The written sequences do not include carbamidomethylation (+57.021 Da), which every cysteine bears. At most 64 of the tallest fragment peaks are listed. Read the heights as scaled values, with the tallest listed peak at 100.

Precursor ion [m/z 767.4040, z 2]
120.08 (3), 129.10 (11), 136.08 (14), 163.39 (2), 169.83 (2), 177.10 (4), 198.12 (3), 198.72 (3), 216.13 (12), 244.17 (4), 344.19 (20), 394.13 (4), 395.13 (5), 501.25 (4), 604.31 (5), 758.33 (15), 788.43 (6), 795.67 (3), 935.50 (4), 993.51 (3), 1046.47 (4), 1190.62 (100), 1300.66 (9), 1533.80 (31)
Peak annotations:
y6	604.31
y8 +AL	788.43
y9 +F	935.50
y12 +PTG	1190.62
b2 +SK	216.13
b3 +Q	344.19
y13-H2O	1300.66
b2-H2O	198.12
p	1533.80
imm(F)	120.08
Best match: SKQPTGFALGSVEGR - very likely
Modified residues: none
Formula: C66H108N20O22
Calculated mass: 1532.7947 Da
Error: -0.8 ppm
Share of listed intensity explained: 71%
Bond coverage: 5 of 14
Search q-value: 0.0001
Observed mass: 1532.793 Da

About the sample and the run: The study's record names Spodoptera frugiperda and Trichoplusia ni. Proteins were digested with trypsin. Where isotope peaks gave a fragment's charge, it was converted to its singly charged m/z.